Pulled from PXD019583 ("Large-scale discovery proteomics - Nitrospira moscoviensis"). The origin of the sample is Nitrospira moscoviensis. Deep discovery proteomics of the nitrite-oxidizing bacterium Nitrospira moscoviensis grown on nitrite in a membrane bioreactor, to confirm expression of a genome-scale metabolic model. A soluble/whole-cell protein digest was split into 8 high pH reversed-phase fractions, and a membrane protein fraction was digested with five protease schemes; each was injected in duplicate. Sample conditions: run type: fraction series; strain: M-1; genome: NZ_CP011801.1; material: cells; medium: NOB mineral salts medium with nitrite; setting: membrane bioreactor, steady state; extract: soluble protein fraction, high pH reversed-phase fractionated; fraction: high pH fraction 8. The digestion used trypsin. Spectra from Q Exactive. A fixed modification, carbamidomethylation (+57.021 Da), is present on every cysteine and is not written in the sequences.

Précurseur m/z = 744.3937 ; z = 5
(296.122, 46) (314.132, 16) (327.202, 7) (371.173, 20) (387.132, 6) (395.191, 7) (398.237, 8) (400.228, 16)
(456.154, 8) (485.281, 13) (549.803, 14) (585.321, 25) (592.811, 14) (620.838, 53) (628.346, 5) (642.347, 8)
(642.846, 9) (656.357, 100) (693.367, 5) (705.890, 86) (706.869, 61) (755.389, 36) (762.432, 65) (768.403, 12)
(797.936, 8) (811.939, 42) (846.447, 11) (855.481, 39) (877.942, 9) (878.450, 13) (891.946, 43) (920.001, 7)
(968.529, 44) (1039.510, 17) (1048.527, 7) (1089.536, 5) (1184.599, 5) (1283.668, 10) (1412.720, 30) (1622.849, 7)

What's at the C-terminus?
R, that is, arginine.

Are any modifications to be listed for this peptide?
Modifications to report: none.

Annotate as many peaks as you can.
- y_4, 400.23
- y_10 2+, 485.28
- y_11 2+, 549.80
- y_12 2+, 585.32
- y_13 2+, 620.84
- y_14 2+, 656.36
- y_15 2+, 705.89
- y_16 2+, 762.43
- y_18 2+, 855.48
- y_19 2+, 920.00
- y_20 2+, 968.53
- b_3, 327.20
- b_4, 398.24
- b_11, 1184.60
- b_11 2+, 592.81
- b_12, 1283.67
- b_12 2+, 642.35
- b_13, 1412.72
- b_13 2+, 706.87
- b_14 2+, 755.39
- b_15, 1622.85
- b_15 2+, 811.94
- b_16 2+, 891.95
- y_8-NH3, 768.40
- b_19-H2O 2+, 1039.51
- b_20-NH3 2+, 1089.54
- internal-PES-H2O, 296.12
- internal-PES, 314.13
- internal-PIC, 371.17
- internal-CPE, 387.13
- b_12 2+ isotope, 642.85

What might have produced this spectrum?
{"IVNAIAAHHEQVEPICPESVLVAAAEALSAARPGAR": "very high"}

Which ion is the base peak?
The signal at m/z 656.357 is annotated y_14 2+: the last 14 residues (AAAEALSAARPGAR), charge 2+.

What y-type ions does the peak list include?
y4, y10, y11, y12, y13, y14, y15, y16, y18, y19 and y20.

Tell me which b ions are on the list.
b3, b4, b11, b12, b13, b14, b15 and b16.

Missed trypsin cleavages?
None.